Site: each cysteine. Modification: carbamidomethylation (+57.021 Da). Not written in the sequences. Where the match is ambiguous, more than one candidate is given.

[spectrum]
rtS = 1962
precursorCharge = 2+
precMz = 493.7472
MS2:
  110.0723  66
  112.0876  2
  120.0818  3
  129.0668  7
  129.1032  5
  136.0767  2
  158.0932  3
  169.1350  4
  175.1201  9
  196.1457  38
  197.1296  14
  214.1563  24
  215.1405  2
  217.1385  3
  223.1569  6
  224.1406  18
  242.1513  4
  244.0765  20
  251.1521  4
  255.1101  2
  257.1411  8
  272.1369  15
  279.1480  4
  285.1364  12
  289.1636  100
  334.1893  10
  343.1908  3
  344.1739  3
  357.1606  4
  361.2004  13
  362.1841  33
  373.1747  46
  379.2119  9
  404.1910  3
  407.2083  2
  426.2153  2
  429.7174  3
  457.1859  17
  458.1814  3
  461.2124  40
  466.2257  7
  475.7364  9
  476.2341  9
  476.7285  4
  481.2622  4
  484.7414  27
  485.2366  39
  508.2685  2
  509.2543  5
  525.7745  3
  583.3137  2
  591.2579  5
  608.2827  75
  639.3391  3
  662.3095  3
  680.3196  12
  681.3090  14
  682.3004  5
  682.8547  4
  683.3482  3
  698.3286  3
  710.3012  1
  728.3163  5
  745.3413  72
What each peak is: 289.1636 = y2, 608.2827 = y5, 745.3413 = y6, 110.0723 = H immonium, 373.1747 = y6^2, 461.2124 = y4, 485.2366 = precursor-NH3^2, 362.1841 = b3-NH3, 484.7414 = precursor-H2O^2, 214.1563 = a2, 224.1406 = b2-H2O, 457.1859 = internal HFGD, 272.1369 = y2-NH3, 681.3090 = b6-NH3, 361.2004 = b3-H2O, 285.1364 = internal HF, 680.3196 = b6-H2O, 175.1201 = y1, 379.2119 = b3, 257.1411 = internal HF-CO, 223.1569 = internal IH-CO, 591.2579 = y5-NH3, 509.2543 = b4-NH3, 728.3163 = y6-NH3, 251.1521 = internal IH, 242.1513 = b2, 120.0818 = F immonium, 429.7174 = y7^2, 158.0932 = y1-NH3, 698.3286 = b6, 404.1910 = y3, 112.0876 = R-NH3 immonium, 508.2685 = b4-H2O
Candidates, best first:
- QIHFGDNR - 99%
PTMs: none | Monoisotopic mass: 985.4730 Da | Error: +7.0 ppm | Backbone bonds with an ion: 7 of 7 | Source protein: tRNA wybutosine-synthesizing protein 2 homolog (TRMT12, Q53H54) | Neutral mass: 985.480 Da | Residues whose order the peaks leave open: none

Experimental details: The sample was obtained from Homo sapiens. Fragmentation = HCD.